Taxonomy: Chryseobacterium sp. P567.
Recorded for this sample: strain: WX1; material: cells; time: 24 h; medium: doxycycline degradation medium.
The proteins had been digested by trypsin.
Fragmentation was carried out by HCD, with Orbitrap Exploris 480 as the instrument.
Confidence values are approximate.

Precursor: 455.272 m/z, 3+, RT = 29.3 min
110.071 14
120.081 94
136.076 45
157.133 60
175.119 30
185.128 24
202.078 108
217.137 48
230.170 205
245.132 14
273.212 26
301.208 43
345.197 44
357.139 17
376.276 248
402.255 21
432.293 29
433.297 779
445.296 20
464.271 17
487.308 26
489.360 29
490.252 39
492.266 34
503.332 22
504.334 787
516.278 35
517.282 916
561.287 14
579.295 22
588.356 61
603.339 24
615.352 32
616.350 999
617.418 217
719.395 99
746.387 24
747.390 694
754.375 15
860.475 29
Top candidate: [TMT6plex]-ATDVMLAGK[TMT6plex]
Reliability: 99%
Mods: a TMT 6/10/11-plex tag on the N-terminus and a TMT 6/10/11-plex tag on K9
Matched intensity: 88%
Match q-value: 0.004
Assigned peaks: int(LA-28) (157.133), int(LA) (185.128), int(ML-28) (217.137), intact tag (230.170), int(ML) (245.132), a1 (273.212), b1 (301.208), y1 (376.276), b2 (402.255), y2 (433.297), y3-17 (487.308), y3 (504.334), b3 (517.282), a4 (588.356), b4 (616.350), y4 (617.418), a5 (719.395), b5 (747.390), b6 (860.475)